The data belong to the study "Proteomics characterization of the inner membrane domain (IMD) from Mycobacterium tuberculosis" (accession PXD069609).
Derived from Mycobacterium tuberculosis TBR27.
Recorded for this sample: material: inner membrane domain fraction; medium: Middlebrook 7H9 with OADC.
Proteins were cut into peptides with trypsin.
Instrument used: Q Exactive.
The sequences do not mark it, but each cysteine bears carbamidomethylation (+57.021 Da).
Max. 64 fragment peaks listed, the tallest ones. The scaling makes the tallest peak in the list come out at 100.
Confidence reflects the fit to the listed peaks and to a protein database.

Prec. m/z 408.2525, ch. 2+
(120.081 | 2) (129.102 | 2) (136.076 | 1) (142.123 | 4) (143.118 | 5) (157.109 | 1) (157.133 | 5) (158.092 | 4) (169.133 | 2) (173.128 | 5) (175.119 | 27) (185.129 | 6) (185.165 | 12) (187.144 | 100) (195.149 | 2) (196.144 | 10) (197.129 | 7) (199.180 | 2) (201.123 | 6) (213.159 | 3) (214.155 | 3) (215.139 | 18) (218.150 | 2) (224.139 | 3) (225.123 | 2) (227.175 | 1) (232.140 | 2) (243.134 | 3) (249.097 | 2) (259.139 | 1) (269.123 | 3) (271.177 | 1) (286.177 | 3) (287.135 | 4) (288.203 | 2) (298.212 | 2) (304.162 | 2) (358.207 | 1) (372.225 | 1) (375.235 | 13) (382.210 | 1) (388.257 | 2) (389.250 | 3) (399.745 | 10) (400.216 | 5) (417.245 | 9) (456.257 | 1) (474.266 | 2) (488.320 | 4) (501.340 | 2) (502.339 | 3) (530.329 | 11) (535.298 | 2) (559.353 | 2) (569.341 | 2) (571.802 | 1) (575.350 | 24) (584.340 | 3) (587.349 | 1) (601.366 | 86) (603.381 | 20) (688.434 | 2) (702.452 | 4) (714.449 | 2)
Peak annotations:
175.119 y1
304.162 y2
417.245 y3
530.329 y4
601.366 y5
714.449 y6
215.139 b2
286.177 b3
157.109 y1-H2O
158.092 y1-NH3
287.135 y2-NH3
400.216 y3-NH3
584.340 y5-NH3
197.129 b2-H2O
187.144 a2
157.133 int(IA-CO)
185.129 int(IA)
199.180 int(LL-CO)
225.123 int(LE-H2O)
227.175 int(LL)
243.134 int(LE)
298.212 int(IAL)
Leading candidate: TIALLER
Assignment confidence: 99%
Modifications: none
Elemental formula: C36H66N10O11
Precursor error: -1.0 ppm
Share of listed intensity explained: 63%
Bond coverage: 6 of 6
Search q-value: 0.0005
Taxon: Mycobacterium tuberculosis
Precursor neutral mass: 814.490 Da